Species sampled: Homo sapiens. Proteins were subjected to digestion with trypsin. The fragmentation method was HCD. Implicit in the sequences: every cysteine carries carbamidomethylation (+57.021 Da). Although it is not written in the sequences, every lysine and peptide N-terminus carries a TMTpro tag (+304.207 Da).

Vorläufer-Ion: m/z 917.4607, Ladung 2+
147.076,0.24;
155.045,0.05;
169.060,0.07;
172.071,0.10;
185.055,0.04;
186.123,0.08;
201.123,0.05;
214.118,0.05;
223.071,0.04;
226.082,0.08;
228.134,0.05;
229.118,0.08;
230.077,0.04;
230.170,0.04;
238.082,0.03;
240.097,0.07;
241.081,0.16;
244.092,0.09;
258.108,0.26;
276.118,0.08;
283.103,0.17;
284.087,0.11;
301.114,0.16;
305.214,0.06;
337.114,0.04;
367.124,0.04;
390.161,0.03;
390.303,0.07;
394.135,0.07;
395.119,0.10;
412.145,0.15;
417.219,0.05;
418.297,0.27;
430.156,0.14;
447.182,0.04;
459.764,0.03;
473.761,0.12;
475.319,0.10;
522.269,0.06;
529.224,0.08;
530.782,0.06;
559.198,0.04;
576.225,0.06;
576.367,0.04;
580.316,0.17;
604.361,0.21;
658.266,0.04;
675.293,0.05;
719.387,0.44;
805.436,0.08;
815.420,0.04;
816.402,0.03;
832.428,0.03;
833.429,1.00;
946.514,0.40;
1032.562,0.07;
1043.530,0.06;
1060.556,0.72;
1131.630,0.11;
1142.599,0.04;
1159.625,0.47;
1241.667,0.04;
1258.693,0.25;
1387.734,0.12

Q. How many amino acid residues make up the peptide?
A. Residue count: 14.

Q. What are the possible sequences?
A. {"LGEDNINVVEGNEQ": "99%"}

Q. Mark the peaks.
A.
833.429  b5
1060.556  b7
1159.625  b8
719.387  b4
946.514  b6
418.297  b1
258.108  y2-H2O
1258.693  b9
147.076  y1
604.361  b3
283.103  internal-EGN-H2O
301.114  internal-EGN
430.156  y4-NH3
1387.734  b10
1131.630  a8
172.071  internal-GN
475.319  b2
244.092  internal-NE
805.436  a5
226.082  internal-NE-H2O
186.123  internal-NV-CO
276.118  y2
229.118  internal-VE
390.303  a1
1032.562  a7
305.214  cleaved tag
1043.530  b7-NH3
576.225  y5
214.118  internal-NV
201.123  internal-VE-CO
228.134  internal-NI
675.293  y6
815.420  b5-H2O
658.266  y6-NH3
447.182  y4
559.198  y5-NH3
1241.667  b9-NH3
576.367  a3
1142.599  b8-NH3
230.077  internal-DN
390.161  y3
816.402  b5-NH3